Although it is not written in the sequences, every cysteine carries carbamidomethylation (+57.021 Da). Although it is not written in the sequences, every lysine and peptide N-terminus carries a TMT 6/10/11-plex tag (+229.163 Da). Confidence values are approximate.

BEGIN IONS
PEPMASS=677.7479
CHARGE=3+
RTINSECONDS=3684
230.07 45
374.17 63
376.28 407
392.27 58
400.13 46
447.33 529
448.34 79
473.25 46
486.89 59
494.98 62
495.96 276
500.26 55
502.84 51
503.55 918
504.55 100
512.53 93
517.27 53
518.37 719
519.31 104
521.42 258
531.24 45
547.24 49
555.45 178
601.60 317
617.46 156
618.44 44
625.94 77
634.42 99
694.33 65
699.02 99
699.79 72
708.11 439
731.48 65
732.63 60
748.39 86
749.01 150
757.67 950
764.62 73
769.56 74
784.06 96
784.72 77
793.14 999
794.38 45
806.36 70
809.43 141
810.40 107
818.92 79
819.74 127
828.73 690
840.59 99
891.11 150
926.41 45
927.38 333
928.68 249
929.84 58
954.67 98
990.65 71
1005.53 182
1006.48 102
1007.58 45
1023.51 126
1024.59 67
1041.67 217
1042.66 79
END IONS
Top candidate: IVIITANSPEFVAAK
How sure: 99%
Not ruled out: none
Modified residues: only the fixed ones | Chemical formula: C89[13C]8H161N19[15N]2O25 | Calculated monoisotopic mass: 2030.2182 Da | Precursor error: +1.8 ppm | From protein: Malate dehydrogenase (PECAL_2P29950, A0A8J2SMG9) | Organism: Pelagomonas calceolata | Neutral mass: 2030.222 Da | Order taken from the database: I1-I3, I4-T5, P9-E10
Ion assignments: 793.14 b13++ | 757.67 b12++ | 518.37 y3+ | 828.73 b14++ | 447.33 y2+ | 708.11 b11++ | 376.28 y1+ | 495.96 y7++ | 521.42 b8++ | 1041.67 b8+ | 555.45 b3+ | 617.46 y4+ | 819.74 b14-H2O++ | 519.31 y3+ iso1 | 840.59 b6+ | 699.02 b11-H2O++ | 634.42 b10++ | 954.67 b7+ | 784.06 b13-H2O++ | 512.53 b8-H2O++ | 748.39 b12-H2O++ | 1042.66 b8+ iso1 | 448.34 y2+ iso1 | 769.56 b5+ | 764.62 y5+ | 990.65 y7+ | 618.44 y4+ iso1

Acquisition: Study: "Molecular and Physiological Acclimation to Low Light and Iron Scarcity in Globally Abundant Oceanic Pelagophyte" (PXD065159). The sample derives from Pelagomonas calceolata. Experimental condition: strain: CCMP1756; material: cells; medium: Aquil synthetic seawater; mixed conditions: iron replete, deplete and resupply at high and low light, day and night, plus pooled reference; fraction: 9. Enzyme: trypsin. Acquisition details: instrument LTQ Orbitrap Velos, fragmentation CID. Fragments were measured at unit resolution, so match them within 0.5 m/z.